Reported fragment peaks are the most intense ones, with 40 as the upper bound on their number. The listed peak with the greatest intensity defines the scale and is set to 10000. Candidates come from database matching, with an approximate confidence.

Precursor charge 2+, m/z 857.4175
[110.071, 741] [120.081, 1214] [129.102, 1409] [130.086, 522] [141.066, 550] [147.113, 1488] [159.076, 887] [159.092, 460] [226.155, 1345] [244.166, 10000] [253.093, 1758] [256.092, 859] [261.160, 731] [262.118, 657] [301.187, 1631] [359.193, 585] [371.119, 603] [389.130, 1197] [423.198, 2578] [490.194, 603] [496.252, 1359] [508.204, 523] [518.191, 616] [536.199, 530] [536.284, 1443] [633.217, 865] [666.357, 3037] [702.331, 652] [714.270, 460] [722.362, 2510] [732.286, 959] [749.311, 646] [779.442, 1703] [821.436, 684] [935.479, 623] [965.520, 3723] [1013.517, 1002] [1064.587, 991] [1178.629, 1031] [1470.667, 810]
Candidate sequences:
1. GTDDFNVWIGLHDPK (confidence 0.99)
Elemental formula: C78H112N20O24
Theoretical neutral mass: 1712.8158 Da
Share of listed intensity explained: 81%
Cleavages seen: 11 of 14
Peptide ends: one end was not made by the enzyme
Fragment annotation: 147.113 y1; 244.166 y2; 359.193 y3; 496.252 y4; 666.357 y6; 779.442 y7; 965.520 y8; 1064.587 y9; 1178.629 y10; 159.076 b2; 389.130 b4; 536.199 b5; 749.311 b7; 1470.667 b13; 129.102 y1-H2O; 130.086 y1-NH3; 226.155 y2-H2O; 141.066 b2-H2O; 256.092 b3-H2O; 371.119 b4-H2O; 518.191 b5-H2O; 633.217 b6-NH3; 732.286 b7-NH3; 508.204 a5; 253.093 int. HD; 262.118 int. FN; 423.198 int. GLHD; 110.071 H immonium; 120.081 F immonium; 159.092 W immonium

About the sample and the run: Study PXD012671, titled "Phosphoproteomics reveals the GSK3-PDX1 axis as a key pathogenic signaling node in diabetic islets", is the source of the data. The study covers Homo sapiens and Mus musculus. Experimental condition: material: pancreatic islets. Protein digestion was performed with trypsin. The mass spectrometer used was Q Exactive, with HCD as the fragmentation method.